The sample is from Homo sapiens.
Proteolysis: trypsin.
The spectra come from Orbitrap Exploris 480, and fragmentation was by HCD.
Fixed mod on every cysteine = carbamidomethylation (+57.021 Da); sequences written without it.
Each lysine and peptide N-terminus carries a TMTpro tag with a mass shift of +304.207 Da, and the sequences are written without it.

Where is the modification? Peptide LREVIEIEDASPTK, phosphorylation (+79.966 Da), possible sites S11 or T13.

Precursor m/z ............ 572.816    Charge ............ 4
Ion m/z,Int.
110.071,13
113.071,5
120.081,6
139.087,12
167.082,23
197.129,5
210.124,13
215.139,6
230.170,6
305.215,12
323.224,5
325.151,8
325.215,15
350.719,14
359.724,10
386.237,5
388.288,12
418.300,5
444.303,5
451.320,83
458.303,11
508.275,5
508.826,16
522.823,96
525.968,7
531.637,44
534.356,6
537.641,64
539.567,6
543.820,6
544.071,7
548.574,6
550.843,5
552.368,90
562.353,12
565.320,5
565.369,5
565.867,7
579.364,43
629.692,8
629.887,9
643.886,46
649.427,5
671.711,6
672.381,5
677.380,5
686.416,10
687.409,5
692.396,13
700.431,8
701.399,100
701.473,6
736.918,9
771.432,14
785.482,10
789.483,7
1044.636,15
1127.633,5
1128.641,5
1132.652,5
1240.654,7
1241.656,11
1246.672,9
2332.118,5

The site turns out to be S11: LREVIEIEDAS[Phospho]PTK. Evidence: y3^2+ at 325.215, y2 at 552.368 and y3 at 649.427. Fits S11. Does not fit T13.

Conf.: very high
Fragment assignments: y1 (451.320), y2 (552.368), y3 (649.427), y3^2+ (325.215), b1 (418.300), b5^2+ (458.303), b6 (1044.636), b6^2+ (522.823), b7^2+ (579.364), b8^2+ (643.886), b9^2+ (701.399), b10^2+ (736.918), y2-H2O (534.356), y4-H3PO4^2+ (359.724), y5-H3PO4 (789.483), b3-NH3 (686.416), b4-NH3 (785.482), b9-H2O^2+ (692.396), b11-H3PO4^2+ (771.432), cleaved tag (305.215)